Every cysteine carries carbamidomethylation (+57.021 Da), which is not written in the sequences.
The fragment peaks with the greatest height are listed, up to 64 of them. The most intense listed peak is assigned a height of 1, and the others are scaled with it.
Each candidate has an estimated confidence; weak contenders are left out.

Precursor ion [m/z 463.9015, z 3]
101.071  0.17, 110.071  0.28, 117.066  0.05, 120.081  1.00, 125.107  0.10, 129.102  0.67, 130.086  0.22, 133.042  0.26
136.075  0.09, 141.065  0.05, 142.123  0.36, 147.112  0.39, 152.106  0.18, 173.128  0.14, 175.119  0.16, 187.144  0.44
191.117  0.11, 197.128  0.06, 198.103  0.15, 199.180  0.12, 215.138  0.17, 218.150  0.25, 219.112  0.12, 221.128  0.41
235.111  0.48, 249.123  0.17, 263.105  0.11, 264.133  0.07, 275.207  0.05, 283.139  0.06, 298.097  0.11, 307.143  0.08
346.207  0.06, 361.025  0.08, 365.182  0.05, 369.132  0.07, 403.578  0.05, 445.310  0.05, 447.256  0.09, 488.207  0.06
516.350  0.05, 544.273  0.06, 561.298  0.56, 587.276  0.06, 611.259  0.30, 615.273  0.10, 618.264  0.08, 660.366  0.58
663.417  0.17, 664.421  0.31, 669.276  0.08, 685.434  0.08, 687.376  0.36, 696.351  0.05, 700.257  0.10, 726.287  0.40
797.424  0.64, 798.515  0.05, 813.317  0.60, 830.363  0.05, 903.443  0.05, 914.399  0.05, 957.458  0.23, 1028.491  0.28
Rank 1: LTFACHVNTQAK [very high]
Calculated mass: 1388.6871 Da; Explained intensity: 58%; Bond coverage: 10 of 11; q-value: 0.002; Neutral mass: 1388.683 Da
Ion assignments: 147.112: y1; 218.150: y2; 346.207: y3; 447.256: y4; 561.298: y5; 660.366: y6; 797.424: y7; 957.458: y8; 1028.491: y9; 215.138: b2; 129.102: y1-H2O; 130.086: y1-NH3; 544.273: y5-NH3; 197.128: b2-H2O; 187.144: a2; 191.117: internal FA-CO; 219.112: internal FA; 221.128: internal TF-CO; 249.123: internal TF; 298.097: internal CH; 369.132: internal ACH; 101.071: immonium Q; 110.071: immonium H; 120.081: immonium F; 133.042: immonium C(cam)

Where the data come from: The sample derives from Schistosoma mansoni. Experimental condition: material: esophageal fragment of adult worm; time: adult, 45 days after mouse infection. The protease used was trypsin. The instrument used was Q Exactive HF.